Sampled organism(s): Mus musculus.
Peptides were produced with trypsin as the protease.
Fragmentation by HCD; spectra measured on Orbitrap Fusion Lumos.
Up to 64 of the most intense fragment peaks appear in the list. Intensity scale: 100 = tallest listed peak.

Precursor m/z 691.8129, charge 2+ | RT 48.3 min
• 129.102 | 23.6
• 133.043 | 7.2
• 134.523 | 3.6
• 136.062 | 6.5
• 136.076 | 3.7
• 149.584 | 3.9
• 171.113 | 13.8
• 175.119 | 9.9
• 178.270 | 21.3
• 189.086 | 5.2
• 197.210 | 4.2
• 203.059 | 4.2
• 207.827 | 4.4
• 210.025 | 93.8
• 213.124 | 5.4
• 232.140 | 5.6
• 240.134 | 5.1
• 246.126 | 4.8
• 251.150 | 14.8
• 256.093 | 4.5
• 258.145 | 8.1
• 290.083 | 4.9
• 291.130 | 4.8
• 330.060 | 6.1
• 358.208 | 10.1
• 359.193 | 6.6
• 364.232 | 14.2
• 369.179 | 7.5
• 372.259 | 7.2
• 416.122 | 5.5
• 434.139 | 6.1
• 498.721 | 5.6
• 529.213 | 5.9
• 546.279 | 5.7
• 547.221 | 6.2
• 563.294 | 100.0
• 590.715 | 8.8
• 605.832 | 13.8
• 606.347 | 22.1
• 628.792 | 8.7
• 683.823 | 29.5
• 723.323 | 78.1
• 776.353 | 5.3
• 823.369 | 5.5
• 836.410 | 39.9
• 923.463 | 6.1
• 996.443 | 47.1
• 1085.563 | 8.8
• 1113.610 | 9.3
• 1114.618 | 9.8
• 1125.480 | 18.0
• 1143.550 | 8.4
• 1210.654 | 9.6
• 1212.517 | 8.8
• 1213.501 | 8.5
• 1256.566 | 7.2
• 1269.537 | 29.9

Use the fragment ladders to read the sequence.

The precursor's neutral mass is 1381.611 Da, given m/z 691.8129 and charge 2+.

With water plus a proton (19.018) as the starting point, the y ladder from the C-terminus reads:
y1 175.119: +156.101 = R
y 563.294: +388.175 = unidentified residues
y 723.323: +160.029 = C(+57.02)
y 836.410: +113.087 = L/I
y 996.443: +160.033 = C(+57.02)
y 1125.480: +129.037 = E
y 1212.517: +87.037 = S
y 1269.537: +57.020 = G
MH+ - last y ion: 113.08 = L/I

b series, N-terminal end first, starting from the mass of a proton (1.007):
b2 171.113: +170.106 = a gap, perhaps A + V, or G + L/I
b3 258.145: +87.032 = S
b5 547.221: +289.076 = a gap, perhaps C(+57.02) + E

Reading, N- to C-terminus: LGSEC[Carbamidomethyl]LC[Carbamidomethyl][388.175]R (unresolved stretches are given as masses). Mass does not tell L from I, so L stands for either.

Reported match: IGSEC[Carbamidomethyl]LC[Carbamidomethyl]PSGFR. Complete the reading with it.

388.175: PSGF, 388.175 by calculation
Peptide mass: 1381.612 Da (calculated).

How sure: very high
Ion assignments: imm. C(cam) at 133.043; b2 at 171.113; y1 at 175.119; b3-H2O at 240.134; b3 at 258.145; int. EC[Carbamidomethyl] at 290.083; b4-H2O at 369.179; y8²⁺ at 498.721; b5-H2O at 529.213; b5 at 547.221; y5 at 563.294; y6 at 723.323; y7 at 836.410; y8 at 996.443; y9 at 1125.480; y10 at 1212.517; y11 at 1269.537